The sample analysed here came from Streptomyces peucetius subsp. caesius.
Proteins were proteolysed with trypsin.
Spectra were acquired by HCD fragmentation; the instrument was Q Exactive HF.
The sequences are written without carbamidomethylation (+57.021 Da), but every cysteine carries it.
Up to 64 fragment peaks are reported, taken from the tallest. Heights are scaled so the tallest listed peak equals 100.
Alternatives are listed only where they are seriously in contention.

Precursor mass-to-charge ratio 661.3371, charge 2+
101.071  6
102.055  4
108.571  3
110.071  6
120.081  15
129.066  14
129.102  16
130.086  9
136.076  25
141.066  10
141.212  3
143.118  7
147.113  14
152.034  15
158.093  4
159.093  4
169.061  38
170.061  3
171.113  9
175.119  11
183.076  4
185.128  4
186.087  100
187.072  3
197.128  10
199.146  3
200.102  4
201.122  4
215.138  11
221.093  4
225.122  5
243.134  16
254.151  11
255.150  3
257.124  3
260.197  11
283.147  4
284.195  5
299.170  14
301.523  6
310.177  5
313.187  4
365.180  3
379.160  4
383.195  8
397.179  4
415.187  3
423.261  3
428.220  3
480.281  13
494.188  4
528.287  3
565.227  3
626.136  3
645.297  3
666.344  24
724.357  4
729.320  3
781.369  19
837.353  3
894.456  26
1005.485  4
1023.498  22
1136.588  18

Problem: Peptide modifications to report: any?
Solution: No modification to report.

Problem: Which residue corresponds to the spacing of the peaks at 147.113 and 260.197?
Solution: The spacing of 113.084 matches leucine or isoleucine (L/I), whose residue mass is 113.084.

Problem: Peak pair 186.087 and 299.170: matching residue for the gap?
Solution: Taking the difference yields 113.083, in agreement with leucine or isoleucine (L/I), residue mass 113.084.

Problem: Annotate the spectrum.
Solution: y1 +K (147.113), y2 +L (260.197), y3 +Y (423.261), y4 +G (480.281), y6 +GE (666.344), y7 +D (781.369), y8 +L (894.456), y9 +E (1023.498), y10 +L (1136.588), b2 +GQ (186.087), b3 +L (299.170), y1-H2O (129.102), y1-NH3 (130.086), y9-H2O (1005.485), b2-NH3 (169.061), a2 (158.093), internal-GE (187.072), internal-LE-CO (215.138), internal-GY (221.093), internal-LE-H2O (225.122), internal-LE (243.134), Imm-Q (101.071), Imm-E (102.055), Imm-Y (136.076)

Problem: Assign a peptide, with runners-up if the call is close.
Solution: GQLELDGEGYLK
Probability: 0.99